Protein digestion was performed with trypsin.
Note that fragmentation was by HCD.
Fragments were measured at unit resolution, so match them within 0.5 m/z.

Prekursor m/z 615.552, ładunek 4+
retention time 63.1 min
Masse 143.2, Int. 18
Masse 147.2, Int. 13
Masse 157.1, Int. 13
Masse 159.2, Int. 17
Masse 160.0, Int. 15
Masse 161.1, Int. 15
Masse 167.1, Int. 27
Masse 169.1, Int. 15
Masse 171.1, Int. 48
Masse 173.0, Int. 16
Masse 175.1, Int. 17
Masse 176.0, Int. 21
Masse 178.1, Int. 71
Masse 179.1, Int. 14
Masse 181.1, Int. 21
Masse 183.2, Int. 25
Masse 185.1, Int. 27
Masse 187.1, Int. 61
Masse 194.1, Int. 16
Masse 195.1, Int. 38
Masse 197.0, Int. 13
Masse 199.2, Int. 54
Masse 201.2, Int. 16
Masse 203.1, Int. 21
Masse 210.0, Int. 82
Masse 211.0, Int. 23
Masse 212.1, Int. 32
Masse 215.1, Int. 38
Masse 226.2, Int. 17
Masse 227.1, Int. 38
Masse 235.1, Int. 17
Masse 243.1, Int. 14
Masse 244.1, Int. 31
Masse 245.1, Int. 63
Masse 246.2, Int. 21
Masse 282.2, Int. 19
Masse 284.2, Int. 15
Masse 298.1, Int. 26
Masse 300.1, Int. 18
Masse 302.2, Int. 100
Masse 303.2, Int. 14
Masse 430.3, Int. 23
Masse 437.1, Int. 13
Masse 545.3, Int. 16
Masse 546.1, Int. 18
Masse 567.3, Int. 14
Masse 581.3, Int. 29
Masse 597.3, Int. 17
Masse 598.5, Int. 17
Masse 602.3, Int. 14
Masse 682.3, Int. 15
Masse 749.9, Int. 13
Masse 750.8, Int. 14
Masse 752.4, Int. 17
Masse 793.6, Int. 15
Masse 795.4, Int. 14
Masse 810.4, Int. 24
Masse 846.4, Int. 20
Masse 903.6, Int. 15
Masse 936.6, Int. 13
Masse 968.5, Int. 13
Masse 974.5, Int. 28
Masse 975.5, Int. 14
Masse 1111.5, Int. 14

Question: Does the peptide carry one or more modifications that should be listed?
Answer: Yes. Reportable: carbamidomethylation on C10.

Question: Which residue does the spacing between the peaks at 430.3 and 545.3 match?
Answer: Observed 115.0, residue mass 115.0, matched to aspartate (D).

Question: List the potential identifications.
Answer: LPTTLELGHC[Carbamidomethyl]IIHAENDDKPEG - firm

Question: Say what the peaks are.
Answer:
* 302.2 = y3
* 974.5 = y9
* 183.2 = a2
* 430.3 = y4
* 846.4 = y15(2+)
* 545.3 = y5
* 284.2 = a3 or y3-18
* 975.5 = y9 M+1
* 1111.5 = y10

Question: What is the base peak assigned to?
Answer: m/z 302.2 is assigned as y3, that is, the last 3 residues (PEG), charge 1+.

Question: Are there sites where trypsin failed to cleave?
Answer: None were missed.